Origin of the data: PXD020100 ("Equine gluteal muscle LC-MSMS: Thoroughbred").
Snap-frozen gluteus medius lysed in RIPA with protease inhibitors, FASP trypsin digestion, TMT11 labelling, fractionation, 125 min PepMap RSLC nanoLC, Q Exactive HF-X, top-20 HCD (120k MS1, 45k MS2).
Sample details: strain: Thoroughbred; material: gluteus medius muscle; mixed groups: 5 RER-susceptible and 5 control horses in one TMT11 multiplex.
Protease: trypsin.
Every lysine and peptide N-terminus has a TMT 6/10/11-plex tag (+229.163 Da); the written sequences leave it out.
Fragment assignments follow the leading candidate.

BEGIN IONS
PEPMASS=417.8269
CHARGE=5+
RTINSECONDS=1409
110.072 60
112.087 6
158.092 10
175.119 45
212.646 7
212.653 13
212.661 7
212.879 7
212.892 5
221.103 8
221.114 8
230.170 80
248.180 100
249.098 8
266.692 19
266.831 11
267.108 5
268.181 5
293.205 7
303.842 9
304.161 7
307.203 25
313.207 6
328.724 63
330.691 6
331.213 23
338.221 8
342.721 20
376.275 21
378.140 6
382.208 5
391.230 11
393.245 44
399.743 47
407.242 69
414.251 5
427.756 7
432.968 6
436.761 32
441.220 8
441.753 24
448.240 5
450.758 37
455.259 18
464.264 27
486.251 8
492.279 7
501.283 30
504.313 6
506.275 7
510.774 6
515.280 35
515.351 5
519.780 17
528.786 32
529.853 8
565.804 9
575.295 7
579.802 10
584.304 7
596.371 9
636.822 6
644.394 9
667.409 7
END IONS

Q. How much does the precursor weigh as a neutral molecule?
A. First m/z − 1.00728, then × 5: 2084.098 Da.

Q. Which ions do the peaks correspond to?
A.
376.275: y1 +K
266.692: y2++ +R
331.213: y3++ +E
399.743: y4++ +H
266.831: y4+++
464.264: y5++ +E
528.786: y6++ +E
636.822: y8++ +SE
307.203: b3++ +RLN
342.721: b4++ +A
407.242: b5++ +E
450.758: b6++ +S
515.280: b7++ +E
579.802: b8++ +E
515.351: y2-NH3
644.394: y3-NH3
391.230: y4-NH3++
455.259: y5-H2O++
519.780: y6-H2O++
584.304: y7-H2O++
596.371: b3-NH3
667.409: b4-NH3
441.753: b6-H2O++
506.275: b7-H2O++
249.098: internal-EH-H2O
267.108: internal-EH
110.072: imm H
112.087: imm R-NH3
230.170: cleaved tag

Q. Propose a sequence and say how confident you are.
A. RLNAESEEEHERK [0.99]

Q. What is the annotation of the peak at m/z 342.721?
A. The peak at m/z 342.721 is the ion b4++, which here means the first 4 residues (RLNA), charge 2+.

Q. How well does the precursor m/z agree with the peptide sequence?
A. The theoretical value, m/z 417.8276, yields a relative error of -1.7 ppm.

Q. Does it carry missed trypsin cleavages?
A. Yes, 2; the enzyme did not cut after R1 and R12.